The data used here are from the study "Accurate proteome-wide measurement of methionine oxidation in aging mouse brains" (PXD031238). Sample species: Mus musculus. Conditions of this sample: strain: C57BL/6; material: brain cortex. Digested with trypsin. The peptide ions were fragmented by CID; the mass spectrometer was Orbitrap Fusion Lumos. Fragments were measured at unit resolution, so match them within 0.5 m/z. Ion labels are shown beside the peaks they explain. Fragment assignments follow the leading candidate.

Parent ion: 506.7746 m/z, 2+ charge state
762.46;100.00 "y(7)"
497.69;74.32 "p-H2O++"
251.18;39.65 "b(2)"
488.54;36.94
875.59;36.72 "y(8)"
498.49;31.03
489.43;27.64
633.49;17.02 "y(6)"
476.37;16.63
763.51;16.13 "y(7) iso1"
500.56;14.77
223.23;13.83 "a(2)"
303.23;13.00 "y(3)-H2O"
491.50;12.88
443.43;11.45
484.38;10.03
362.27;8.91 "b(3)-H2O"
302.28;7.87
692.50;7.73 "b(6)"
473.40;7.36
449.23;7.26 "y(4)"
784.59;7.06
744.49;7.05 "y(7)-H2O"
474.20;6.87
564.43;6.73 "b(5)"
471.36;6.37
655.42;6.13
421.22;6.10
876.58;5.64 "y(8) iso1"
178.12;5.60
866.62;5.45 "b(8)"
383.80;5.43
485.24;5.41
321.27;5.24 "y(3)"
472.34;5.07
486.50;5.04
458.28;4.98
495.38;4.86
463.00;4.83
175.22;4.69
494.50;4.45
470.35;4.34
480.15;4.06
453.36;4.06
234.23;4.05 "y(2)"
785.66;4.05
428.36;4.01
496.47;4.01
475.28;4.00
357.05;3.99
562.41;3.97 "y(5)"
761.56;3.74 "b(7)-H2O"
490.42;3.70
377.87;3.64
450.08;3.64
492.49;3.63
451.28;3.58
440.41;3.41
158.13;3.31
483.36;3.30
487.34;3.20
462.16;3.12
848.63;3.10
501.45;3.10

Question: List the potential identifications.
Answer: HLEALQSSK
How sure: 99%

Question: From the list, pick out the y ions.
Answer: y2, y3, y4, y5, y6, y7 and y8.

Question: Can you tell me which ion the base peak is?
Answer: m/z: 762.46 | Ion: y(7) | Description: the last 7 residues (EALQSSK), charge 1+